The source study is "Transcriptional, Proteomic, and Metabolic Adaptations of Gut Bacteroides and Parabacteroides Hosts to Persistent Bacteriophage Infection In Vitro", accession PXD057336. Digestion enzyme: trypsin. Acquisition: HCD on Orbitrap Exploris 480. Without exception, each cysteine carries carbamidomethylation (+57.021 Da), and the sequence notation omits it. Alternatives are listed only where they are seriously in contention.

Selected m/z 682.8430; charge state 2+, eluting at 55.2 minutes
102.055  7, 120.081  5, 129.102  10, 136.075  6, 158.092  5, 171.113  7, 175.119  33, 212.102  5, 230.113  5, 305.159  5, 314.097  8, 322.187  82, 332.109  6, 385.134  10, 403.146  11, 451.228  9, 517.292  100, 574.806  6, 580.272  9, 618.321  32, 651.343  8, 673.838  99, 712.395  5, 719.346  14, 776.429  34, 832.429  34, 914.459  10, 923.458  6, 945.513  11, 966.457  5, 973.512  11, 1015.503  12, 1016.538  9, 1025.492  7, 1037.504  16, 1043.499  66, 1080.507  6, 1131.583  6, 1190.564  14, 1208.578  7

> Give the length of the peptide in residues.
11 residues in total.

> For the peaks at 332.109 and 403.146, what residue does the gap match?
The separation is 71.037, consistent with alanine (A) at residue mass 71.037.

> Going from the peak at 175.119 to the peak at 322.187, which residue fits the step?
Observed difference: 147.068. Matching residue: phenylalanine (F). Residue mass: 147.068.

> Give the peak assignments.
175.119 (y1) | 322.187 (y2) | 451.228 (y3) | 580.272 (y4) | 517.292 (y8(2+)) | 574.806 (y9(2+)) | 618.321 (y10(2+)) | 332.109 (b3) | 403.146 (b4) | 914.459 (b8) | 1043.499 (b9) | 1190.564 (b10) | 158.092 (y1-NH3) | 305.159 (y2-NH3) | 719.346 (y5-NH3) | 832.429 (y6-NH3) | 945.513 (y7-NH3) | 1131.583 (y9-NH3) | 314.097 (b3-H2O) | 385.134 (b4-H2O) | 1025.492 (b9-H2O) | 102.055 (a1) | 1015.503 (a9) | 673.838 (prec-H2O(2+)) | 120.081 (immonium F)

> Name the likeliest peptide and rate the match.
ESDAILREEFR, probability 0.99

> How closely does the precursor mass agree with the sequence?
Calculated m/z 682.8439 implies an error of -1.3 ppm.

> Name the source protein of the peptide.
GMP synthase (glutamine-hydrolyzing) (DW712_23955, A0A414KX79, Bacteroides intestinalis), residues 336 to 346; it is shared, with other genes numbering 1.

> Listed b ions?
b3, b4, b8, b9 and b10.

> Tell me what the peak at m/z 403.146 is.
m/z 403.146 represents b4, namely the first 4 residues (ESDA), charge 1+.